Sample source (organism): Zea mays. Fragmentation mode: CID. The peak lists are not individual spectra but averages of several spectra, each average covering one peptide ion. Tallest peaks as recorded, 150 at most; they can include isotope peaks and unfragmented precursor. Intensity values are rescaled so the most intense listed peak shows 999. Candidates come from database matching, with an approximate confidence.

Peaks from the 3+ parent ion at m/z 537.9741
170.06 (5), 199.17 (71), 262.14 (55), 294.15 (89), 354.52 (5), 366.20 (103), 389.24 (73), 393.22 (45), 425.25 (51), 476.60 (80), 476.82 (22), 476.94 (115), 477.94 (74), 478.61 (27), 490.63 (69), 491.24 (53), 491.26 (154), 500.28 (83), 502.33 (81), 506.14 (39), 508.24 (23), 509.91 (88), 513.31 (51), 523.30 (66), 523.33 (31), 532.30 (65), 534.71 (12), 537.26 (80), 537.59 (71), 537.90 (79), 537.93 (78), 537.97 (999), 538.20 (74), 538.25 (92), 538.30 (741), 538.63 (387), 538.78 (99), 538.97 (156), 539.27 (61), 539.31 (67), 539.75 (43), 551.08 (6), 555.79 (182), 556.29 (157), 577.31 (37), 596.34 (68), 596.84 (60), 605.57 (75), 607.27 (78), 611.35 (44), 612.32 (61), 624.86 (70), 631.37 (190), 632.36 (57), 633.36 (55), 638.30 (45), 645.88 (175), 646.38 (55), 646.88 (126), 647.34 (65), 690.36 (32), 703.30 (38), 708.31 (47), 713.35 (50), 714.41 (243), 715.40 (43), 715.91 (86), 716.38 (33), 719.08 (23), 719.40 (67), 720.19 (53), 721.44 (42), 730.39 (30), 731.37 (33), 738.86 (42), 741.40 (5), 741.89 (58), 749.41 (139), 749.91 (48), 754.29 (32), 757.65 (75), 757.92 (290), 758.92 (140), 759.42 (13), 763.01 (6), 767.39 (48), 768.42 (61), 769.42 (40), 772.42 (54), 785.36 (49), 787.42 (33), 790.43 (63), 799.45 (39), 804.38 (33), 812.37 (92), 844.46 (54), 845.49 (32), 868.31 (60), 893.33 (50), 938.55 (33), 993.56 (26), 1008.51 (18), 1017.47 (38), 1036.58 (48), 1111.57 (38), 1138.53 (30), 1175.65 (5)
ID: PSHVRPGIHELLTR (99%)
Mods: none | Molecular formula: C71H118N24O19 | Share of listed intensity explained: 57% | Bond coverage: 12 of 13 | Stretches of unproven order: L12-T13
Peaks accounted for: 537.97 (precursor+++), 538.30 (precursor+++ iso1), 538.63 (precursor+++ iso2), 757.92 (y13++), 714.41 (y12++), 631.37 (y5), 555.79 (b10++), 645.88 (y11++), 556.29 (b10++ iso1), 538.97 (precursor+++ iso3), 491.26 (b9++), 749.41 (y13-NH3++), 476.94 (y12+++ iso1), 366.20 (b7++), 294.15 (a3), 502.33 (y4), 476.60 (y12+++), 389.24 (y3), 596.34 (y10++), 719.40 (b13++), 647.34 (internal PGIHEL), 532.30 (precursor-NH3+++), 612.32 (b11++), 768.42 (y6), 596.84 (y10++ iso1), 646.38 (y11++ iso1), 844.46 (b8), 749.91 (y13-NH3++ iso1), 769.42 (y6 iso1), 577.31 (b5), 731.37 (b7), 938.55 (y8)